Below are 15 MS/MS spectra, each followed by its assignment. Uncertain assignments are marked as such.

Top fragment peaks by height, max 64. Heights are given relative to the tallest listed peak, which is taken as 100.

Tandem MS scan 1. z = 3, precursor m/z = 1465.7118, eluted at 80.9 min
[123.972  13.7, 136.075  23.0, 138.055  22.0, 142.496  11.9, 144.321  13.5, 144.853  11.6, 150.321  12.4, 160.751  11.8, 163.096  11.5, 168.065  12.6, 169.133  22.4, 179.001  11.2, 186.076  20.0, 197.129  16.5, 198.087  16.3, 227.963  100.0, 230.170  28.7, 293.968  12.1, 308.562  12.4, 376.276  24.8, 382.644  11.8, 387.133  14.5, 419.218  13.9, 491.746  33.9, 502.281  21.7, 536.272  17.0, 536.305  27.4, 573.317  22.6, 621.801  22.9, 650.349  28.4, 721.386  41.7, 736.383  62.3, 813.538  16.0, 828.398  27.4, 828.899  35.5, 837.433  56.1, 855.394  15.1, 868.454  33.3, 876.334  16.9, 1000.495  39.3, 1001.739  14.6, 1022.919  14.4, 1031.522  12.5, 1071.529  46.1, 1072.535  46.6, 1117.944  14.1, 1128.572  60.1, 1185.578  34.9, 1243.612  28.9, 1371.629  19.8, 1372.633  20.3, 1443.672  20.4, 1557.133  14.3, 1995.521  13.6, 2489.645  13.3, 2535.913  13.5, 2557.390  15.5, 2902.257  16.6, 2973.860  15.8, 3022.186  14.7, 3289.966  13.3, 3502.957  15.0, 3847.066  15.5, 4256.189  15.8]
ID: [TMT6plex]-ASNAYTYANGEANVSIQSVVPVSPEC[Carbamidomethyl]VDN[Deamidated]PYFANC[Carbamidomethyl]K[TMT6plex], 0.70 or [TMT6plex]-ASNAYTYANGEANVSIQSVVPVSPEC[Carbamidomethyl]VDNPYFANC[Carbamidomethyl]K[TMT6plex] picked at isotope +1, 0.20
Observed mass: 4394.114 Da
Peak assignments, taking the likeliest candidate: y1 (376.28) | y2 (536.31) | y3 (650.35) | y4 (721.39) | y5 (868.45) | y6 (1031.52) | y7 (1128.57) | y8 (1243.61) | b3 (502.28) | b4 (573.32) | b5 (736.38) | b6 (837.43) | b7 (1000.50) | b8 (1071.53) | b9 (1185.58) | b11 (1371.63) | internal PEC[Carbamidomethyl] (387.13) | immonium Y (136.08) | tag ion (230.17) | b8 iso1 (1072.54) | b11 iso1 (1372.63)

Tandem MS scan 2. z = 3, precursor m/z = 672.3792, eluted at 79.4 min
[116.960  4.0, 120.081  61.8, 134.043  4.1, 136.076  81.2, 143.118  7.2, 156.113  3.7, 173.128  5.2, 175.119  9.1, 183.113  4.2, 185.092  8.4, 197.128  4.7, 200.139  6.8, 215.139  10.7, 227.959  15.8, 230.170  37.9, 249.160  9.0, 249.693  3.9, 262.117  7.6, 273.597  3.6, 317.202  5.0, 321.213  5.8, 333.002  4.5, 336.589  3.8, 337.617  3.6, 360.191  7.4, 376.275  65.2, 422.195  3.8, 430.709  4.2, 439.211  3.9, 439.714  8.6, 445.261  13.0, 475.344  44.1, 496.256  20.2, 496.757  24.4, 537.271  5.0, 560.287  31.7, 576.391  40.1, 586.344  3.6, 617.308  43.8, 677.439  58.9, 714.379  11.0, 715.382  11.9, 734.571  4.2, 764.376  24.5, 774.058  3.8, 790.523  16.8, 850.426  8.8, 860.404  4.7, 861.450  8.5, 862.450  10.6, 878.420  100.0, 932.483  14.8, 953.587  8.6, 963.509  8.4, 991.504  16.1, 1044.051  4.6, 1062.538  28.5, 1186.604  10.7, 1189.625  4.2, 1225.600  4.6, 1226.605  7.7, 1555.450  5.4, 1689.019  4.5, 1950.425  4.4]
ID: [TMT6plex]-SQN[Deamidated]GFNIAYITTVK[TMT6plex], 0.99
Mods: a TMT 6/10/11-plex tag on the N-terminus, deamidation on N3 and a TMT 6/10/11-plex tag on K14
Calculated monoisotopic mass: 2014.1141 Da
Mass error: +0.8 ppm
Intensity explained: 71%
Protein: Apolipophorins (apolpp, Q9V496)
Observed mass: 2014.116 Da
Residues the ladder does not order: none
Peak assignments: y1 (376.28) | y2 (475.34) | y3 (576.39) | y4 (677.44) | y5 (790.52) | y6 (953.59) | b1 (317.20) | b2 (445.26) | b3 (560.29) | b4 (617.31) | b5 (764.38) | b6 (878.42) | b7 (991.50) | b8 (1062.54) | b9 (1225.60) | b6-18 (860.40) | a6 (850.43) | a7 (963.51) | internal IT-18 (197.13) | internal IT (215.14) | internal FN (262.12) | immonium F (120.08) | immonium Y (136.08) | tag ion (230.17)

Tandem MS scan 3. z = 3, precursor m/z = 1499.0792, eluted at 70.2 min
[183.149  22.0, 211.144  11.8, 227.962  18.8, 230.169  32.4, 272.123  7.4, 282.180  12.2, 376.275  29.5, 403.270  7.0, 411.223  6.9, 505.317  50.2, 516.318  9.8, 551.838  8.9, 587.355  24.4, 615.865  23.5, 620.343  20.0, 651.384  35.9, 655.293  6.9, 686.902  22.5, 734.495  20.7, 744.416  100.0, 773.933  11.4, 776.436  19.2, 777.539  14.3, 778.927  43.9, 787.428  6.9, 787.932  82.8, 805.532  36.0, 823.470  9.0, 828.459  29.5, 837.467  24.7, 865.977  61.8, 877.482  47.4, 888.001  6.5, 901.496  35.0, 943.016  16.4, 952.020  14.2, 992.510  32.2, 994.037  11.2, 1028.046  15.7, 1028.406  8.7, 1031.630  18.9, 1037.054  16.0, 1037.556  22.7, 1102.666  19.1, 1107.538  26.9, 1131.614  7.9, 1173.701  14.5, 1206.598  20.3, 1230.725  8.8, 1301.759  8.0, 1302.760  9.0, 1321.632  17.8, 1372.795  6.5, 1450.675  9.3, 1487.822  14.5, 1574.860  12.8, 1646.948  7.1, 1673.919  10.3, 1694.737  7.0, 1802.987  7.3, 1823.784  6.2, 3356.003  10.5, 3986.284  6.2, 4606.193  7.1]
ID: [TMT6plex]-FK[TMT6plex]APEAAGAADSVGATTSVAPIAEEDEEDVDDTGVDEK[TMT6plex] picked at isotope +1, 0.99
Mods: a TMT 6/10/11-plex tag on the N-terminus, a TMT 6/10/11-plex tag on K2 and a TMT 6/10/11-plex tag on K38
Calculated monoisotopic mass: 4493.2066 Da
Intensity explained: 90%
Protein: Nascent polypeptide-associated complex subunit alpha (Nacalpha, Q94518)
Observed mass: 4494.216 Da (M+1 peak)
Residues the ladder does not order: F1-K2, P4-E5, T17-E24, D26-E27, G34-V35
Peak assignments: y1 (376.28) | y2 (505.32) | y3 (620.34) | y5 (776.44) | y6 (877.48) | y7 (992.51) | y8 (1107.54) | y9 (1206.60) | y10 (1321.63) | y11 (1450.68) | y13 (1694.74) | y14 (1823.78) | b2 (734.50) | b3 (805.53) | b3^2+ (403.27) | b5 (1031.63) | b5^2+ (516.32) | b6 (1102.67) | b6^2+ (551.84) | b7 (1173.70) | b7^2+ (587.36) | b8 (1230.73) | b8^2+ (615.87) | b9 (1301.76) | b9^2+ (651.38) | b10 (1372.80) | b10^2+ (686.90) | b11 (1487.82) | b11^2+ (744.42) | b12 (1574.86) | b12^2+ (787.93) | b13 (1673.92) | b13^2+ (837.47) | b14^2+ (865.98) | b15^2+ (901.50) | b16^2+ (952.02) | b12-18^2+ (778.93) | b13-18^2+ (828.46) | b16-18^2+ (943.02) | b17-17^2+ (994.04) | b18-18^2+ (1037.05) | a3 (777.54) | internal PI-28 (183.15) | internal PI (211.14) | internal EAA (272.12) | internal API (282.18) | internal PIAE (411.22) | internal PIAEED (655.29) | tag ion (230.17) | b18-18^2+ iso1 (1037.56) | b9 iso1 (1302.76)

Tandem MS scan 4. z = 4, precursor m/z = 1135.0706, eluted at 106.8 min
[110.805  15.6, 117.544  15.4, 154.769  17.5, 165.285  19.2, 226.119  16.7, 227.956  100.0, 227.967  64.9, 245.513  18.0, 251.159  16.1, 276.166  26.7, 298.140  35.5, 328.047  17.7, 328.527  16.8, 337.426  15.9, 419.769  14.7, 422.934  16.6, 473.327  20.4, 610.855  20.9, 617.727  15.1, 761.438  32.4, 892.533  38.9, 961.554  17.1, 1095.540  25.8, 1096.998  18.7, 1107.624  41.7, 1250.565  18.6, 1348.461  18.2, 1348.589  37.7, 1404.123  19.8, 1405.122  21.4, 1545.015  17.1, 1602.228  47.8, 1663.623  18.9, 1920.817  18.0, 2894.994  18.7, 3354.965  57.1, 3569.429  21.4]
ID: [TMT6plex]-IVYSSISQLLPAEVLAEDADELQRPDEETVMETTEETR picked at isotope +1, 0.60 or another sequence or form, 0.40
Observed mass: 4536.253 Da (M+1 peak)
Peak assignments: y2 (276.17) | y18^2+ (1097.00) | y24^2+ (1404.12) | y28^2+ (1602.23) | b6 (892.53) | b8 (1107.62) | b5-18 (761.44) | b7-18 (961.55) | internal PAE (298.14)

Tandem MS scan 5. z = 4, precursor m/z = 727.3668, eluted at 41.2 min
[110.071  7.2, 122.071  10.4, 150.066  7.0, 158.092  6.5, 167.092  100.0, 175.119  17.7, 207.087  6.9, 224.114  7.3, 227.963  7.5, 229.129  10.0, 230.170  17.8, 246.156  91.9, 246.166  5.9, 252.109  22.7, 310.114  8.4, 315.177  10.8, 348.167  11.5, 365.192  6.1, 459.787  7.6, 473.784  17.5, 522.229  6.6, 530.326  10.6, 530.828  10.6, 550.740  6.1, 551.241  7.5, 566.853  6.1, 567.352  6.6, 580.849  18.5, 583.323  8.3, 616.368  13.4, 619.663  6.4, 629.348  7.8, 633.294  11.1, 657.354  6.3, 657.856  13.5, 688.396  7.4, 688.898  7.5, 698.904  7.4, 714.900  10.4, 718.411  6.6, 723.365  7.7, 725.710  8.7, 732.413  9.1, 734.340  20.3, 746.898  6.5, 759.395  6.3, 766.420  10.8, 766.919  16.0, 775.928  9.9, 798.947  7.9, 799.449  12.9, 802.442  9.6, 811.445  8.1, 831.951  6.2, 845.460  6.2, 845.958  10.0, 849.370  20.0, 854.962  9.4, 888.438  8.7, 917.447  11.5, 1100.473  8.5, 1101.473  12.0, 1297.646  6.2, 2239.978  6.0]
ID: [TMT6plex]-TK[TMT6plex]EELTASGSSASVGH[Carbamidomethyl]DTSANDAR, 0.75 or another sequence or form, 0.25
Observed mass: 2905.438 Da
Peak assignments: y1 (175.12) | y2 (246.16) | y6 (633.29) | y7 (734.34) | y8 (849.37) | y9^2+ (522.23) | y10 (1100.47) | y10^2+ (550.74) | b4^2+ (473.78) | b5^2+ (530.33) | b6^2+ (580.85) | b7^2+ (616.37) | b9^2+ (688.40) | y1-17 (158.09) | y2-17 (229.13) | y22-17^2+ (1101.47) | b11-18^2+ (766.42) | b11-17^2+ (766.92) | b13-18^2+ (845.46) | internal GH[Carbamidomethyl]-28 (224.11) | internal GH[Carbamidomethyl] (252.11) | internal H[Carbamidomethyl]D (310.11) | immonium H (110.07) | tag ion (230.17) | b5^2+ iso1 (530.83) | y10^2+ iso1 (551.24) | b9^2+ iso1 (688.90) | b13-18^2+ iso1 (845.96)

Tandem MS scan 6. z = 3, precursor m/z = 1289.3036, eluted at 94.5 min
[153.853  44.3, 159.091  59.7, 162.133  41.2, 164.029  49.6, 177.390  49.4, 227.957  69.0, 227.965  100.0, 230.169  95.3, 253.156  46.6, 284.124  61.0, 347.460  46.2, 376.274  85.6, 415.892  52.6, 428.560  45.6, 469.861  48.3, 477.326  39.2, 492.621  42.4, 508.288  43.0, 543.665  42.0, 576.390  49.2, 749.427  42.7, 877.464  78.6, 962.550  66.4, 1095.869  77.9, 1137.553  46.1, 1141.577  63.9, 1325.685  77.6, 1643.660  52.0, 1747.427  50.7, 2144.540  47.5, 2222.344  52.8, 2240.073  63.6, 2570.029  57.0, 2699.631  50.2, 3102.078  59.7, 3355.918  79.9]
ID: [TMT6plex]-SNLFGEYTTQNQPGETGIWWDTFSGQNSLK[TMT6plex] picked at isotope +2, 0.55 or another sequence or form, 0.45
Observed mass: 3864.889 Da (M+2 peak)
Peak assignments: y1 (376.27) | y3 (576.39) | y7 (962.55) | y10 (1325.69) | b6 (877.46) | b8 (1141.58) | internal PGE (284.12) | immonium W (159.09) | tag ion (230.17)

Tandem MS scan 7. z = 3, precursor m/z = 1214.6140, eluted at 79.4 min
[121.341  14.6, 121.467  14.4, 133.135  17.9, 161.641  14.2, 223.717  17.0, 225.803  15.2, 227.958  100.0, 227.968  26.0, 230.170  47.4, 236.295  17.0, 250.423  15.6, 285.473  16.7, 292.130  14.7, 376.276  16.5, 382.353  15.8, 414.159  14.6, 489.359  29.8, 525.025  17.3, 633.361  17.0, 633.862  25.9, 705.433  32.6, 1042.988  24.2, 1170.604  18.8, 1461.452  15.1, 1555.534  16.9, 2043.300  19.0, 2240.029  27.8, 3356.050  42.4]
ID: [TMT6plex]-RPNVPSSNLAMEDEEGEVFNNTYLTDLK[TMT6plex] picked at isotope +1, 0.60 or another sequence or form, 0.40
Observed mass: 3640.820 Da (M+1 peak)
Peak assignments: y1 (376.28) | y2 (489.36) | y4 (705.43) | b10^2+ (633.36) | b17^2+ (1042.99) | tag ion (230.17) | b10^2+ iso1 (633.86)

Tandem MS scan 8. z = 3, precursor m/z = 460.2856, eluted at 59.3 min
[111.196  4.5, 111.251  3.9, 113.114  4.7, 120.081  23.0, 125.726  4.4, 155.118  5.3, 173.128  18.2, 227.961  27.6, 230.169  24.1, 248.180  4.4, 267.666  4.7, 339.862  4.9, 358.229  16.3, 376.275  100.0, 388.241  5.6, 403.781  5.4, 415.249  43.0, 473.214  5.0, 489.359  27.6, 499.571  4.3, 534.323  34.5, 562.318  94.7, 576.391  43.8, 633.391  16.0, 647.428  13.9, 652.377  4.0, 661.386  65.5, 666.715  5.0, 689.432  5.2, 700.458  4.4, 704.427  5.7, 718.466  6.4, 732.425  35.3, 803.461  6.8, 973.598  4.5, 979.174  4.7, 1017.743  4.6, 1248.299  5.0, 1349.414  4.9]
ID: [TMT6plex]-QGFVAASIK[TMT6plex], 0.99
Mods: a TMT 6/10/11-plex tag on the N-terminus and a TMT 6/10/11-plex tag on K9
Calculated monoisotopic mass: 1377.8386 Da
Mass error: -2.6 ppm
Intensity explained: 80%
Observed mass: 1377.835 Da
Residues the ladder does not order: none
Peak assignments: y1 (376.28) | y2 (489.36) | y3 (576.39) | y4 (647.43) | y5 (718.47) | b1 (358.23) | b2 (415.25) | b3 (562.32) | b4 (661.39) | b5 (732.43) | b6 (803.46) | y5-18 (700.46) | a3 (534.32) | a4 (633.39) | a5 (704.43) | immonium F (120.08) | tag ion (230.17)

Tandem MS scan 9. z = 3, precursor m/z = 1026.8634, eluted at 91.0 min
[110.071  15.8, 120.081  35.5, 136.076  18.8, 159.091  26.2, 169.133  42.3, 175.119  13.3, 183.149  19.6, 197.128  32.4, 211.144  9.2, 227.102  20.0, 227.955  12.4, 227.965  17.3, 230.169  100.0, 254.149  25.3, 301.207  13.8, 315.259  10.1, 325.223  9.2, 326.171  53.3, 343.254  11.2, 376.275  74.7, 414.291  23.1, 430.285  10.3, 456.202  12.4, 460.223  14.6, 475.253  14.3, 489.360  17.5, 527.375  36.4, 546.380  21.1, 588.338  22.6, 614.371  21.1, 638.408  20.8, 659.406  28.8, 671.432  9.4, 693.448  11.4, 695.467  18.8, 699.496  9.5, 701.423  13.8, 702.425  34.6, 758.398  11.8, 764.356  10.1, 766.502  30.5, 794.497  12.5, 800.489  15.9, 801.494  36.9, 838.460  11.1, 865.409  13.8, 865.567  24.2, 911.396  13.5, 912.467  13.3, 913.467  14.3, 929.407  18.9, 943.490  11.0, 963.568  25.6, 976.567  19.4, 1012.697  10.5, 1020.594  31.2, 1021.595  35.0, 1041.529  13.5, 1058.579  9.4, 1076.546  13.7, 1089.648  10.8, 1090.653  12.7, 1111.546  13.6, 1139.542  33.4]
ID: [TMT6plex]-SGC[Carbamidomethyl]M[Oxidation]FTPIPVELTSYEPETFGLK[TMT6plex] picked at isotope +1, 0.90
Mods: a TMT 6/10/11-plex tag on the N-terminus, carbamidomethylation on C3, oxidation on M4 and a TMT 6/10/11-plex tag on K23
Calculated monoisotopic mass: 3076.5543 Da
Intensity explained: 38%
Protein: Eukaryotic translation initiation factor 3 subunit F-1 (eIF3f1, Q9VN50)
Observed mass: 3077.568 Da (M+1 peak)
Residues the ladder does not order: S1-T6, P7-I8, P9-E16, P17-E18
Peak assignments: y1 (376.28) | y2 (489.36) | y3 (546.38) | y4 (693.45) | y5 (794.50) | y7 (1020.59) | b6 (929.41) | b8 (1139.54) | b5-64 (764.36) | b6-64 (865.41) | b6-18 (911.40) | a8 (1111.55) | internal PVE (326.17) | immonium F (120.08) | immonium Y (136.08) | tag ion (230.17) | y7 iso1 (1021.60)

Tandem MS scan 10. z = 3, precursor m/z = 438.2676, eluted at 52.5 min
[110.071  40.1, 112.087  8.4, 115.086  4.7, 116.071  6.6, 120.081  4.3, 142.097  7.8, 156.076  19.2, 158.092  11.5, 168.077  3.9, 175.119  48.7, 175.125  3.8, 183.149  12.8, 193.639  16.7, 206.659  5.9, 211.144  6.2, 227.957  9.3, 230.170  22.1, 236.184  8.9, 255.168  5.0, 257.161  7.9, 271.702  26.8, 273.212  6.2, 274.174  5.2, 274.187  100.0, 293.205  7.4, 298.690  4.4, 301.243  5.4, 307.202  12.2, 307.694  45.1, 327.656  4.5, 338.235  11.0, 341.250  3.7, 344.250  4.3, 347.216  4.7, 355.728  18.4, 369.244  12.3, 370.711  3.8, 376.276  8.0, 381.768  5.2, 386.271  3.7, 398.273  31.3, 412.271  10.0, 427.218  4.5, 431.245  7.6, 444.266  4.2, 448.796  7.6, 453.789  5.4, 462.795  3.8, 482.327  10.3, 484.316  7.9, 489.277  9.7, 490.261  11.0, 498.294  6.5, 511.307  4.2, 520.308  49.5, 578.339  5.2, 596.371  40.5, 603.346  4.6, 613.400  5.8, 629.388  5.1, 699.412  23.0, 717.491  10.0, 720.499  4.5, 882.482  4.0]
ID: [TMT6plex]-RLNPLTN[Deamidated]VR, 0.99
Mods: a TMT 6/10/11-plex tag on the N-terminus and deamidation on N7
Calculated monoisotopic mass: 1311.7826 Da
Mass error: -1.2 ppm
Intensity explained: 52%
Protein: Large ribosomal subunit protein uL4 (RpL4, P09180)
Observed mass: 1311.781 Da
Residues the ladder does not order: L2-N3
Peak assignments: y1 (175.12) | y2 (274.19) | y4 (490.26) | y5 (603.35) | b1 (386.27) | b1^2+ (193.64) | b3 (613.40) | b3^2+ (307.20) | b4^2+ (355.73) | b5^2+ (412.27) | b6^2+ (462.80) | b7^2+ (520.31) | y1-17 (158.09) | y2-17 (257.16) | b2-17 (482.33) | b3-17 (596.37) | b3-17^2+ (298.69) | b4-17^2+ (347.22) | b6-18^2+ (453.79) | b7-18^2+ (511.31) | internal PL-28 (183.15) | internal PL (211.14) | internal PLTN[Deamidated] (427.22) | immonium R-17 (112.09) | tag ion (230.17)

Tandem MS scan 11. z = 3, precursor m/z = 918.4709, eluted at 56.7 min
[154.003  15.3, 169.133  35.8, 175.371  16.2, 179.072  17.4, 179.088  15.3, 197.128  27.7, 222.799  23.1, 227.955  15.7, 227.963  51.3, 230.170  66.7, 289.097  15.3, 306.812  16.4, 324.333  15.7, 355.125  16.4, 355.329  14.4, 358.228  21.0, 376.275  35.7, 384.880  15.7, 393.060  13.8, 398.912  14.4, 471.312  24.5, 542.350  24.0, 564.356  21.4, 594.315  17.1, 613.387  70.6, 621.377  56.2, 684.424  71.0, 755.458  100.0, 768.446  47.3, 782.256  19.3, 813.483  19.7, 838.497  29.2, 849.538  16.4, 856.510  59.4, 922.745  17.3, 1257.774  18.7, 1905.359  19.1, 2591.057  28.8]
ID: [TMT6plex]-QIAAAATPVANQQDSC[Carbamidomethyl]EFGSTK[TMT6plex] picked at isotope +1, 0.95
Mods: a TMT 6/10/11-plex tag on the N-terminus, carbamidomethylation on C16 and a TMT 6/10/11-plex tag on K22
Calculated monoisotopic mass: 2751.3903 Da
Intensity explained: 61%
Protein: Phosphate carrier protein, mitochondrial (Mpcp2, Q9XZE4)
Observed mass: 2752.391 Da (M+1 peak)
Residues the ladder does not order: P8-E17, S20-T21
Peak assignments: y1 (376.28) | y3 (564.36) | y4 (621.38) | y5 (768.45) | b1 (358.23) | b2 (471.31) | b3 (542.35) | b4 (613.39) | b5 (684.42) | b6 (755.46) | b7 (856.51) | b7-18 (838.50) | internal PV-28 (169.13) | internal PV (197.13) | tag ion (230.17)

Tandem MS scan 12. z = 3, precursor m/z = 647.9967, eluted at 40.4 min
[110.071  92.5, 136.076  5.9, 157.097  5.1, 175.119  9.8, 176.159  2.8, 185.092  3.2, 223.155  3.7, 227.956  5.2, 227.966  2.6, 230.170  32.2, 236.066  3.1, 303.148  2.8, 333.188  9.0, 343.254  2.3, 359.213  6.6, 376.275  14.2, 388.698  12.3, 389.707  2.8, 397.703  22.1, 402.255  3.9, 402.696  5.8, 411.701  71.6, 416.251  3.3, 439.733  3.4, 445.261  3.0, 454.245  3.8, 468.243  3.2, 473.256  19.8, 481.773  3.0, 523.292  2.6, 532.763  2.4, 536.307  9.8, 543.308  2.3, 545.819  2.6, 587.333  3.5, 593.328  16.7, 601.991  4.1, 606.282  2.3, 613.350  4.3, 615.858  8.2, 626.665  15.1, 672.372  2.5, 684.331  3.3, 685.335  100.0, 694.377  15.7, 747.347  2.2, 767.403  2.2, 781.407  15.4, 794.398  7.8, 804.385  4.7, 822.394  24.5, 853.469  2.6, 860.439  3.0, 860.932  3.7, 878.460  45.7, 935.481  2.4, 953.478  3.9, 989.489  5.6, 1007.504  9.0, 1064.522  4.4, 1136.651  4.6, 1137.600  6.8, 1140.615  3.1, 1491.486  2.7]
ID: [TMT6plex]-ENPDHIEPSTGC[Carbamidomethyl]K[TMT6plex], 0.99
Mods: a TMT 6/10/11-plex tag on the N-terminus, carbamidomethylation on C12 and a TMT 6/10/11-plex tag on K13
Calculated monoisotopic mass: 1940.9668 Da
Mass error: +0.8 ppm
Intensity explained: 74%
Observed mass: 1940.968 Da
Residues the ladder does not order: P3-D4
Peak assignments: y1 (376.28) | y2 (536.31) | y3 (593.33) | y4 (694.38) | y5 (781.41) | y6 (878.46) | y6^2+ (439.73) | y7 (1007.50) | b1 (359.21) | b2 (473.26) | b4 (685.34) | b5 (822.39) | b5^2+ (411.70) | b6 (935.48) | b6^2+ (468.24) | b7 (1064.52) | b7^2+ (532.76) | y7-18 (989.49) | b5-18 (804.39) | b5-18^2+ (402.70) | a2 (445.26) | a5 (794.40) | internal PS-28 (157.10) | internal PS (185.09) | immonium H (110.07) | tag ion (230.17)

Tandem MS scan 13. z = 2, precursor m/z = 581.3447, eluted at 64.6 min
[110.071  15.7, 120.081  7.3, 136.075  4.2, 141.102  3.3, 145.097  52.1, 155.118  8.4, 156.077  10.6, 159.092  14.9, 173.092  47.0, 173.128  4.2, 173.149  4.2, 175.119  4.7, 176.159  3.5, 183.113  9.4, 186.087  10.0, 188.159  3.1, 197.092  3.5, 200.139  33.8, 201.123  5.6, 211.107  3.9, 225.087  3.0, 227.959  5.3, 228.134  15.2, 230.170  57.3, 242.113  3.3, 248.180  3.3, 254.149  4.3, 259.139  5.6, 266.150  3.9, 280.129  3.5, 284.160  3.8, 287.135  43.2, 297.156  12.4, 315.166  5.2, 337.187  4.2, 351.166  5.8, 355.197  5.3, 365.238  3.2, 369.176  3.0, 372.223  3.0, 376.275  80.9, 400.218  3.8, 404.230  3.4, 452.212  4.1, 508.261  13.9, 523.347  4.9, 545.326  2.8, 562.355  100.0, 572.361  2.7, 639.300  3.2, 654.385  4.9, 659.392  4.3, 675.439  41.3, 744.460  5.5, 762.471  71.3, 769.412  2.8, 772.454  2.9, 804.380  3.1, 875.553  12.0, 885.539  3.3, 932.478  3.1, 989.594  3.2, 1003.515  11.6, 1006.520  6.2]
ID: TANLSLWK[TMT6plex], 0.99
Mods: a TMT 6/10/11-plex tag on K8
Calculated monoisotopic mass: 1160.6756 Da
Mass error: -0.7 ppm
Intensity explained: 76%
Protein: non-specific serine/threonine protein kinase (sti, M9PI41)
Observed mass: 1160.675 Da
Residues the ladder does not order: T1-A2
Peak assignments: y1 (376.28) | y2 (562.36) | y3 (675.44) | y4 (762.47) | y5 (875.55) | y6 (989.59) | b2 (173.09) | b3 (287.14) | b4 (400.22) | y2-17 (545.33) | y4-18 (744.46) | a2 (145.10) | a3 (259.14) | a4 (372.22) | internal LS-28 (173.13) | internal LS-18 (183.11) | internal AN (186.09) | internal NL-28 (200.14) | internal LS (201.12) | internal NL (228.13) | internal NLS-18 (297.16) | internal NLS (315.17) | immonium W (159.09) | tag ion (230.17)

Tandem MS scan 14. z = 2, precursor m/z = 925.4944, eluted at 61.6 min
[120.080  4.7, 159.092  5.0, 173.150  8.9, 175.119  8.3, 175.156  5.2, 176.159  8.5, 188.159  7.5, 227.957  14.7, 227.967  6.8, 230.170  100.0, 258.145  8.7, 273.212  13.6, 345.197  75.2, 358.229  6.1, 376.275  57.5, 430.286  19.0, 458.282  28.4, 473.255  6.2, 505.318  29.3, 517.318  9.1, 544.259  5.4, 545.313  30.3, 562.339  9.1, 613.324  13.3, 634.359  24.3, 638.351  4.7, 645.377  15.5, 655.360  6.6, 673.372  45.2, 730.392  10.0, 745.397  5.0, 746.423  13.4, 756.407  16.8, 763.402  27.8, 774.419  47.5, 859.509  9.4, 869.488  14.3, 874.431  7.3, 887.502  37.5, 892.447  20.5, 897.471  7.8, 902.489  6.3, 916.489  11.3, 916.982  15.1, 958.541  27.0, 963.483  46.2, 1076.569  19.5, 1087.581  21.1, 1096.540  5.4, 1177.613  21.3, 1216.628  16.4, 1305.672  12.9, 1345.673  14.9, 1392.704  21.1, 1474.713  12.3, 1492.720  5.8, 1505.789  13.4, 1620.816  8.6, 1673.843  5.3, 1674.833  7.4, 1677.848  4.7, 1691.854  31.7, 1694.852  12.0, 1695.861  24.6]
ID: [TMT6plex]-DLSQTLAEEEEK[TMT6plex], 0.99
Mods: a TMT 6/10/11-plex tag on the N-terminus and a TMT 6/10/11-plex tag on K12
Calculated monoisotopic mass: 1848.9722 Da
Mass error: +1.1 ppm
Intensity explained: 77%
Observed mass: 1848.974 Da
Residues the ladder does not order: none
Peak assignments: y1 (376.28) | y2 (505.32) | y3 (634.36) | y4 (763.40) | y5 (892.45) | y6 (963.48) | y7 (1076.57) | y8 (1177.61) | y9 (1305.67) | y10 (1392.70) | y11 (1505.79) | b1 (345.20) | b2 (458.28) | b3 (545.31) | b4 (673.37) | b5 (774.42) | b6 (887.50) | b7 (958.54) | b8 (1087.58) | b9 (1216.63) | b10 (1345.67) | b11 (1474.71) | y4-18 (745.40) | y5-18 (874.43) | b4-18 (655.36) | b5-18 (756.41) | b6-18 (869.49) | a2 (430.29) | a3 (517.32) | a4 (645.38) | a5 (746.42) | a6 (859.51) | prec-18^2+ (916.49) | prec-17^2+ (916.98) | tag ion (230.17)

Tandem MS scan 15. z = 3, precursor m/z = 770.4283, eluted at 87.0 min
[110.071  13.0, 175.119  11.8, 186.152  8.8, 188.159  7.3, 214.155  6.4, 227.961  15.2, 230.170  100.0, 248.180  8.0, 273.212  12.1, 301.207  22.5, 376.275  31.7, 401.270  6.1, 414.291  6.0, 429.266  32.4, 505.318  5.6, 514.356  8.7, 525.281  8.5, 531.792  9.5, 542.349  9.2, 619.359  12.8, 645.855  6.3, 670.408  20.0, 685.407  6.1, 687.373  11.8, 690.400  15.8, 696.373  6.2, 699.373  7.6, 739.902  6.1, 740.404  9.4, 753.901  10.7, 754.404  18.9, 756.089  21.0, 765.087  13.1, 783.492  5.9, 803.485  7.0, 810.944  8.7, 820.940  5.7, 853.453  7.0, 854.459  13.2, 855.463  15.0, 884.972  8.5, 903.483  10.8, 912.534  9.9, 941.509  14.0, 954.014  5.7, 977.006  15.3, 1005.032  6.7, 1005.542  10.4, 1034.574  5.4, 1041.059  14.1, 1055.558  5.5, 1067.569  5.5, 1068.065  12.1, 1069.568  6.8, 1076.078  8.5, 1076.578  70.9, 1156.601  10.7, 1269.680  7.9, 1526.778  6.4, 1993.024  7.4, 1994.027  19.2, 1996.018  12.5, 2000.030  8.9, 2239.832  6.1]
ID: [TMT6plex]-AQLQIEQLTTELANEK[TMT6plex] with a sodium ion in place of a proton (+21.982 Da) (unlocalised), 0.90
Observed mass: 2308.263 Da
Peak assignments: y1 (376.28) | y2 (505.32) | y3 (619.36) | y4 (690.40) | y5 (803.49) | y7 (1055.56) | y8 (1156.60) | y9 (1269.68) | y10^2+ (699.37) | y11 (1526.78) | y15^2+ (1005.03) | b1 (301.21) | b2 (429.27) | b3 (542.35) | b4 (670.41) | b5 (783.49) | b6 (912.53) | a1 (273.21) | a2 (401.27) | a3 (514.36) | tag ion (230.17)

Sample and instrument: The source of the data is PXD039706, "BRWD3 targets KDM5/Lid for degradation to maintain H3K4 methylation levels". The sample was obtained from Drosophila melanogaster. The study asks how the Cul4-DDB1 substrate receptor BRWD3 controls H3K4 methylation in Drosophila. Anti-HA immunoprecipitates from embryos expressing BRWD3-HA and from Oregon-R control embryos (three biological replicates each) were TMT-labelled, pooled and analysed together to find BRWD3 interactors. Digested with trypsin. Peptides were fragmented with HCD and the spectra were recorded on Orbitrap Fusion.